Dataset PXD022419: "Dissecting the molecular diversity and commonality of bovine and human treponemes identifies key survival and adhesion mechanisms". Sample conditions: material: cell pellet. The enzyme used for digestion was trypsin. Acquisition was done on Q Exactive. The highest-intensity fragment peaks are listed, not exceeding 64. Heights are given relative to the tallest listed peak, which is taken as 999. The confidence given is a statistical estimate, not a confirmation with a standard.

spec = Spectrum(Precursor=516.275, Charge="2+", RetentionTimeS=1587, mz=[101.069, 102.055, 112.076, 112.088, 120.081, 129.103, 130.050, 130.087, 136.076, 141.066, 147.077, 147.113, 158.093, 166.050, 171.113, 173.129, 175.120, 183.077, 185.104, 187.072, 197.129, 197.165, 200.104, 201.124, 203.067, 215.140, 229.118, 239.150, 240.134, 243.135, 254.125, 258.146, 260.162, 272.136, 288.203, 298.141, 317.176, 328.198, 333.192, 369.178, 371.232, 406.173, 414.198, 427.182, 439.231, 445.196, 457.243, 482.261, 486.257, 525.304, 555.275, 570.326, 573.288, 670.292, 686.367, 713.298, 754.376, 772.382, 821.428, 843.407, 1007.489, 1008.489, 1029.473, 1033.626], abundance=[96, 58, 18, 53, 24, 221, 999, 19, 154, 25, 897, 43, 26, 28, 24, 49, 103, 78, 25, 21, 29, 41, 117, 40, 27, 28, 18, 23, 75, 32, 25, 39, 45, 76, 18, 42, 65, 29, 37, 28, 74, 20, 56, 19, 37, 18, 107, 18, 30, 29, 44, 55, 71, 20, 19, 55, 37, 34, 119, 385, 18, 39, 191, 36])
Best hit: AQKEIDSLQ
Confidence: 0.99
Also possible: none close
Mods: none
Elemental formula: C43H74N12O17
Monoisotopic mass: 1030.5295 Da
Neutral mass: 1030.535 Da
Residues the ladder does not order: A1-Q2, D6-S7
Assigned peaks: 147.077: y1; 260.162: y2; 200.104: b2; 328.198: b3; 457.243: b4; 570.326: b5; 772.382: b7; 130.050: y1-NH3; 243.135: y2-NH3; 445.196: y4-NH3; 183.077: b2-NH3; 439.231: b4-H2O; 754.376: b7-H2O; 173.129: int(SL-CO); 201.124: int(SL); 203.067: int(DS); 229.118: int(ID); 240.134: int(KE-H2O); 258.146: int(KE); 371.232: int(KEI); 486.257: int(KEID); 102.055: Imm-E